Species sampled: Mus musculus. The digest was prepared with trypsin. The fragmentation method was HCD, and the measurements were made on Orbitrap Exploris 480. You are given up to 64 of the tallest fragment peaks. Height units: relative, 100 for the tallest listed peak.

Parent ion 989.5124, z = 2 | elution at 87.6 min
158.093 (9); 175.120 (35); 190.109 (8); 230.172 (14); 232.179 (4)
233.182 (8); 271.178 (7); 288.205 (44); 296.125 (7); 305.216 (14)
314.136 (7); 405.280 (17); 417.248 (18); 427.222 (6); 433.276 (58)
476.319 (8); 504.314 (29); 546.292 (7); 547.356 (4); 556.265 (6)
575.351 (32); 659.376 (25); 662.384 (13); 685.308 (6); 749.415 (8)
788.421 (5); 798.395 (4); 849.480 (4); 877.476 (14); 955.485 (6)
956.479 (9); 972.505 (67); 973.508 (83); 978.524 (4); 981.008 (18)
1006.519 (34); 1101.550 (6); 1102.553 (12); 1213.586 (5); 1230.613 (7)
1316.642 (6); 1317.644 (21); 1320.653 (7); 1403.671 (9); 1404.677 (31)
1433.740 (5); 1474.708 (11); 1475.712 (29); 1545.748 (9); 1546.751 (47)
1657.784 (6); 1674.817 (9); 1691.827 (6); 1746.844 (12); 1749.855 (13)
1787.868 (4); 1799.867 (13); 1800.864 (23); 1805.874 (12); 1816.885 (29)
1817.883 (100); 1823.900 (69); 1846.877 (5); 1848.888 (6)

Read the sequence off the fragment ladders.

The uncharged mass of the precursor at m/z 989.5124 (2+) is 1977.010 Da.

The y ladder begins at 19.018 (water plus a proton) and is read from the C-terminus:
y1 175.120: +156.102 = R
y2 288.205: +113.085 = L/I
y3 417.248: +129.043 = E
y4 546.292: +129.044 = E
y5 659.376: +113.084 = L/I
y6 788.421: +129.045 = E
y8 972.505: +184.084 = maybe P + S; order not shown
y9 1101.550: +129.045 = E
y11 1316.642: +215.092 = maybe N + T, or Q + S; order not shown
y12 1403.671: +87.029 = S
y13 1474.708: +71.037 = A
y14 1545.748: +71.040 = A
Gap between the last y ion and the whole peptide (MH+): 432.27 = Q with the terminal +304.21

b series, read from the N-terminus, starting from a proton (1.007):
b1 433.276: +432.269 = Q with the terminal +304.21
b2 504.314: +71.038 = A
b3 575.351: +71.037 = A
b4 662.384: +87.033 = S
b5 749.415: +87.031 = S
b6 877.476: +128.061 = Q
b7 1006.519: +129.043 = E

Putting the steps together: [TMTpro]-QAASSQE<184.084>ELEELR. This is not a full sequence. Read L as L or I.

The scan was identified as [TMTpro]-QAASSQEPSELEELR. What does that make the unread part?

The gap of 184.084 is PS, calculated 184.085.
Whole peptide: calculated 1976.998 Da, measured 1977.010.

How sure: 0.99
Peak assignments:
175.120,y(1)
288.205,y(2)
417.248,y(3)
546.292,y(4)
659.376,y(5)
788.421,y(6)
972.505,y(8)
1101.550,y(9)
1316.642,y(11)
1403.671,y(12)
1474.708,y(13)
1545.748,y(14)
433.276,b(1)
504.314,b(2)
575.351,b(3)
662.384,b(4)
749.415,b(5)
877.476,b(6)
1006.519,b(7)
158.093,y(1)-NH3
271.178,y(2)-NH3
955.485,y(8)-NH3
405.280,a(1)
476.319,a(2)
547.356,a(3)
849.480,a(6)
978.524,a(7)
981.008,parent-NH3++
296.125,EPS-H2O internal
314.136,EPS internal
427.222,PSEL internal
556.265,PSELE internal
685.308,PSELEE internal
305.216,whole tag